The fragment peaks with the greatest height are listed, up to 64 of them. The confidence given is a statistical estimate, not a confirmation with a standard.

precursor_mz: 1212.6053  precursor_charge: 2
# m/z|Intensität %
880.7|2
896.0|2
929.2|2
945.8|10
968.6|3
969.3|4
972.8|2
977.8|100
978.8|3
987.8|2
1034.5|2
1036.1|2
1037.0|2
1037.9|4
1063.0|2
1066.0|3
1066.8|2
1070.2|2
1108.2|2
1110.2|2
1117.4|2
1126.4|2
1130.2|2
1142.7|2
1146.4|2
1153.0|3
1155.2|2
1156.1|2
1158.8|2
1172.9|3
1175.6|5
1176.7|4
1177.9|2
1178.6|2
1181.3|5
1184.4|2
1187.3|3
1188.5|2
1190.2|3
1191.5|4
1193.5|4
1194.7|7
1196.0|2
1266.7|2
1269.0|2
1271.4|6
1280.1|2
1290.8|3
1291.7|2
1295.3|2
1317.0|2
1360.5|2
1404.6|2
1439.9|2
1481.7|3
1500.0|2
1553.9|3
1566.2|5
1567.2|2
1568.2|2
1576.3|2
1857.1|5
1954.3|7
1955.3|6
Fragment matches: y15++ (880.7), y16++ (929.2), b10-H2O (972.8), y17++ (977.8), y19++ (1063.0), y9 (1066.0), y16 (1857.1), y17 (1954.3), y17 13C (1955.3)
Best candidate: SNVGLPPPEVQLQNM[Oxidation]MEGLAQR (45%); or SNVGLPPPEVQLQNMM[Oxidation]EGLAQR (45%)
Too few site-determining ions to place the modification firmly.
Neutral mass: 2423.196 Da

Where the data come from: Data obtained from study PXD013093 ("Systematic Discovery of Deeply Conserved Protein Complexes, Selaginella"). Taxon: Selaginella moellendorffii. Experimental condition: run type: fraction series; material: green tissue; extract: native protein extract, size exclusion chromatography; fraction: SEC fraction 05. The digest was prepared with trypsin. Instrument: Orbitrap Fusion Lumos. Fragments were measured at unit resolution, so match them within 0.5 m/z.